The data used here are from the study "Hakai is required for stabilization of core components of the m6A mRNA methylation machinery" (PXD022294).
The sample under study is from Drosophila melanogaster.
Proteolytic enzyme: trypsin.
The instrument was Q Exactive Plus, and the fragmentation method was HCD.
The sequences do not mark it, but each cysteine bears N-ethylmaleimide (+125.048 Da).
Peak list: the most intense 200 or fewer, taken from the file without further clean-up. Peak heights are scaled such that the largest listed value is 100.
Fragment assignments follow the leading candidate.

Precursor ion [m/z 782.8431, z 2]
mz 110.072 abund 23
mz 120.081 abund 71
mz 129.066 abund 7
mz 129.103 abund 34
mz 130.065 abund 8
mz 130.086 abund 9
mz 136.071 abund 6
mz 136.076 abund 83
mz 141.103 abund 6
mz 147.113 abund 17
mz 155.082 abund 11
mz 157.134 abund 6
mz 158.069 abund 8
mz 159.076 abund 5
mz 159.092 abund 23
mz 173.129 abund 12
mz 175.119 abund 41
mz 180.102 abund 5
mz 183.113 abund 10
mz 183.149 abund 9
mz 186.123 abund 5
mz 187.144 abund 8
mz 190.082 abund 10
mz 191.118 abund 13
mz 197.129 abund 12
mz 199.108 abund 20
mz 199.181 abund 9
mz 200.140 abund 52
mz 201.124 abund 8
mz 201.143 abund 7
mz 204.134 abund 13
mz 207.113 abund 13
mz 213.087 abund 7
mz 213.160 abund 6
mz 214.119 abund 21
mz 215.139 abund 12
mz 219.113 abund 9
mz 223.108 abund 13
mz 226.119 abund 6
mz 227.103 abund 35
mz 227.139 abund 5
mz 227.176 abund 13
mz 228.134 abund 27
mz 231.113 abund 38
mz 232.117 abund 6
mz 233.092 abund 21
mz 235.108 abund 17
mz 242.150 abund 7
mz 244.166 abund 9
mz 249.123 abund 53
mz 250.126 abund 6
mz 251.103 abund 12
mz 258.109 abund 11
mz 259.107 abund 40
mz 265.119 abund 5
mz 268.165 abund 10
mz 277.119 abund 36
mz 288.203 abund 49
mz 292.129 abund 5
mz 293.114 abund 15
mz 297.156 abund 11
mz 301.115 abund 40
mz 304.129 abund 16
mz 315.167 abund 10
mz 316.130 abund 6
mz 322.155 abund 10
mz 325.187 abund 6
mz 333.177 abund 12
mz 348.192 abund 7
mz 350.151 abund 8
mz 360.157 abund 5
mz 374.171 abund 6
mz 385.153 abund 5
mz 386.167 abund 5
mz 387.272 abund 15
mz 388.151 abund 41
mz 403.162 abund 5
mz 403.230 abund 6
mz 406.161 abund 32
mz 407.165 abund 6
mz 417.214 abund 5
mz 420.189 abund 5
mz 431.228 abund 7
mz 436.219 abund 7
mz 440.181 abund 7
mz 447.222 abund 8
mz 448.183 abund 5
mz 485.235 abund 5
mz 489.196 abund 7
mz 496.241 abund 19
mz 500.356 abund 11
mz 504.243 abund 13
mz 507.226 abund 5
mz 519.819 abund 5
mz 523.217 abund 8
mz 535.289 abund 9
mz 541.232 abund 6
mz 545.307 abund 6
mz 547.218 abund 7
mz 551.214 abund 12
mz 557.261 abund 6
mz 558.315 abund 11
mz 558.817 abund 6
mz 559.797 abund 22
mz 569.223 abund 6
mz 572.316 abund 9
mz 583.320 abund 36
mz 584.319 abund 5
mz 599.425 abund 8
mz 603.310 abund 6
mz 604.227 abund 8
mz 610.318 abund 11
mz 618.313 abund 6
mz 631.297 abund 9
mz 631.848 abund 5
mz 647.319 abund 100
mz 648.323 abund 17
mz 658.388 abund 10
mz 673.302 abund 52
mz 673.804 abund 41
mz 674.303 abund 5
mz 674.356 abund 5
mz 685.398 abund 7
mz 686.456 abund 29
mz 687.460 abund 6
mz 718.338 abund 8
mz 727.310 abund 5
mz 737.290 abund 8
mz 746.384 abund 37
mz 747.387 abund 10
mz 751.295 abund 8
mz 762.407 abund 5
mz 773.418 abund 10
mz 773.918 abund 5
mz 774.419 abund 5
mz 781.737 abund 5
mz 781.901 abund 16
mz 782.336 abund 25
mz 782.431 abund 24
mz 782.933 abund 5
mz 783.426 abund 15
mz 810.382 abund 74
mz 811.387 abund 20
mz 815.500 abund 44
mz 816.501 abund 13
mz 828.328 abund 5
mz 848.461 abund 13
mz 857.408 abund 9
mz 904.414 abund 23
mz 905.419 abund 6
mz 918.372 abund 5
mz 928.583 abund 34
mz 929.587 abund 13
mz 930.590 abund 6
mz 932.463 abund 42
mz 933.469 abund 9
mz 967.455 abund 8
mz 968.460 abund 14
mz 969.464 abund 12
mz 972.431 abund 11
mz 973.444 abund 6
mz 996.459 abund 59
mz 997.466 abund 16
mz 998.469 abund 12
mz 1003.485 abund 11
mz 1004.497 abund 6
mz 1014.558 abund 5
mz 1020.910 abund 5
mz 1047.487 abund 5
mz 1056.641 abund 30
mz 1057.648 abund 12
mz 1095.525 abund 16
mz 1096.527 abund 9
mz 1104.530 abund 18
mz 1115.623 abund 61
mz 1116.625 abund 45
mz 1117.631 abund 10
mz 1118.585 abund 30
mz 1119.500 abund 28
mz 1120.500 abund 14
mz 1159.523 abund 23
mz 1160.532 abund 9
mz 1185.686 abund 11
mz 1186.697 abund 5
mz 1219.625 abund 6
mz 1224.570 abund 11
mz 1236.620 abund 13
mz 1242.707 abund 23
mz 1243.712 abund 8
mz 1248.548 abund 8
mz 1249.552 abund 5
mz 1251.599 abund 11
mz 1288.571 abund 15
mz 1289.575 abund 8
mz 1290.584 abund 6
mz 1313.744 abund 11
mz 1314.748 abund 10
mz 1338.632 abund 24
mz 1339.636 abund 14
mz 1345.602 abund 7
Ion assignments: 175.119 y1, 288.203 y2, 403.230 y3, 647.319 y5, 810.382 y6, 996.459 y7, 1159.523 y8, 1288.571 y9, 277.119 b2, 406.161 b3, 569.223 b4, 918.372 b6, 583.320 y5-CH4SO, 746.384 y6-CH4SO, 932.463 y7-CH4SO, 1095.525 y8-CH4SO, 1224.570 y9-CH4SO, 259.107 b2-H2O, 388.151 b3-H2O, 551.214 b4-H2O, 737.290 b5-H2O, 249.123 a2, 541.232 a4, 440.181 int. FEY, 120.081 imm. F, 136.076 imm. Y, 159.092 imm. W, 250.126 a2 iso1, 407.165 b3 iso1, 584.319 y5-CH4SO iso1, 648.323 y5 iso1, 747.387 y6-CH4SO iso1, 811.387 y6 iso1, 933.469 y7-CH4SO iso1, 997.466 y7 iso1, 998.469 y7 iso2, 1096.527 y8-CH4SO iso1, 1160.532 y8 iso1, 1289.575 y9 iso1, 1290.584 y9 iso2
Interpretation: EFEYWYPM[+15.9949]DLR
Estimated confidence: very high
Modifications: oxidation on M8 | Precursor error: +0.8 ppm | Share of listed intensity explained: 35% | Backbone bonds with an ion: 8 of 10 | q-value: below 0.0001 | Measured neutral mass: 1563.672 Da